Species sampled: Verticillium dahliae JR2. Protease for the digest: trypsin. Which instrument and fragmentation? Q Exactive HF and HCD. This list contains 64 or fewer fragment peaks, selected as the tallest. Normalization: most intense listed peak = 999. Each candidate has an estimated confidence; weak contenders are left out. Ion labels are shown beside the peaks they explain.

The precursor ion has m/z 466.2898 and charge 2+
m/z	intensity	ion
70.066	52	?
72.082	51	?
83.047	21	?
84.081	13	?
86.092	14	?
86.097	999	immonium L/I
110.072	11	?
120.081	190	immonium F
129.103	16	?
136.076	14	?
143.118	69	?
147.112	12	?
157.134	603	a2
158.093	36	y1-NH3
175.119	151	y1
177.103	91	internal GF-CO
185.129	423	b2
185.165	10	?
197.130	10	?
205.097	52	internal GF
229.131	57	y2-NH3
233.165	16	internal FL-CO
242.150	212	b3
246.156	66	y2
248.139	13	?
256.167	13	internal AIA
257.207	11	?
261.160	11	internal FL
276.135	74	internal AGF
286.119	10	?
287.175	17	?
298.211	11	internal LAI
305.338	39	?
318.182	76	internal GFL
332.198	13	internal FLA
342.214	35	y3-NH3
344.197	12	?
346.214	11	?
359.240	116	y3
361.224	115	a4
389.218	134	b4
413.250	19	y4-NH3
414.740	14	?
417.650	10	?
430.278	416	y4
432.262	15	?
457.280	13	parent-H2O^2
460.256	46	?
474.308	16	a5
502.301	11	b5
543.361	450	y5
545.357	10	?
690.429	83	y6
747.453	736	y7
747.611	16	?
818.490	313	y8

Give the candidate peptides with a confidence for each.
LAGFLAIAR - 0.99

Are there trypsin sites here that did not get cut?
Missed cleavages: none.

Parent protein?
3-isopropylmalate dehydrogenase (BJF96_g4458, A0AA44WK55), residues 173 to 181 (not unique: other genes encoding it, 1).